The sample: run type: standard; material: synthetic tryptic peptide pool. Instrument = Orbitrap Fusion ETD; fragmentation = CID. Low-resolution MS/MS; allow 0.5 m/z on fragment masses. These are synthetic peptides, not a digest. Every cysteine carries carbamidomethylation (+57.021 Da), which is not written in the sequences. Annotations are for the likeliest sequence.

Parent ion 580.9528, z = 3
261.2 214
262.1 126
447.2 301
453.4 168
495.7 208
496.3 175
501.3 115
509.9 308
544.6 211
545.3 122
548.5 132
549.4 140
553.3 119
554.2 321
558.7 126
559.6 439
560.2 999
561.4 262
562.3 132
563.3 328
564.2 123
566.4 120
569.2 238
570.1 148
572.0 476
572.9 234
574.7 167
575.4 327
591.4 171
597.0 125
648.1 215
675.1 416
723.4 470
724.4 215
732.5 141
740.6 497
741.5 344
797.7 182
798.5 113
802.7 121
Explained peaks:
- 261.2: y2 +NK
- 447.2: y4 +AD
- 560.2: y5 +L
- 723.4: y6 +Y
- 675.1: y11++
- 740.6: y12++ +M
- 797.7: y13++ +N
- 453.4: b7++
- 509.9: b8++ +L
- 591.4: b9++ +Y
- 648.1: b10++ +L
- 724.4: y6 M+1
Candidates, best first:
- M[Oxidation]NMNLRELYLADNK (confidence 0.95)
Modified residues: oxidation on M1; Chemical formula: C73H121N21O24S2; Calculated mass: 1739.8335 Da; Precursor error: +1.8 ppm; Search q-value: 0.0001; Neutral mass: 1739.837 Da